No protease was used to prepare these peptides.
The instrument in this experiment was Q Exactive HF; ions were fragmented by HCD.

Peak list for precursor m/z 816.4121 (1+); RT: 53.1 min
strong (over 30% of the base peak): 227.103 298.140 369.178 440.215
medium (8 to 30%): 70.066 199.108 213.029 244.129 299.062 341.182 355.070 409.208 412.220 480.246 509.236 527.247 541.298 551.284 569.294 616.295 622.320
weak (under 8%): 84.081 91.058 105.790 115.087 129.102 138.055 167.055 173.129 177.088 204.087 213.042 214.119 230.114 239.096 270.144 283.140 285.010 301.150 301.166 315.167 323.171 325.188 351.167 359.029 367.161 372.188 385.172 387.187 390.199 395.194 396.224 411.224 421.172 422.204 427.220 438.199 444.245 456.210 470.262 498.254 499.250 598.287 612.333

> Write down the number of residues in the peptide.
It contains 9 residues.

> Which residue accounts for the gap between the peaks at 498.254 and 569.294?
The match is alanine (A): gap 71.040, residue mass 71.037.

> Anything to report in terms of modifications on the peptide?
Negative.

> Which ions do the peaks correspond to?
y2	177.088
y5	390.199
y7	616.295
b4	427.220
b5	498.254
b6	569.294
y3-H2O	230.114
y4-H2O	301.150
y5-H2O	372.188
y7-H2O	598.287
b4-H2O	409.208
b5-H2O	480.246
b6-H2O	551.284
b7-H2O	622.320
a2	173.129
a5	470.262
a6	541.298
int AAA	214.119
int PEA	298.140
int PEAA	369.178
int LPEA	411.224
int PEAAA	440.215
int PEAAAS	527.247
imm P	70.066

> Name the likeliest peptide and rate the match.
SLPEAAASA
Est. probability: 99%
Alternative assignments: none

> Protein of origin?
TRPM8 channel-associated factor 1 (TCAF1, Q9Y4C2), residues 560 to 568.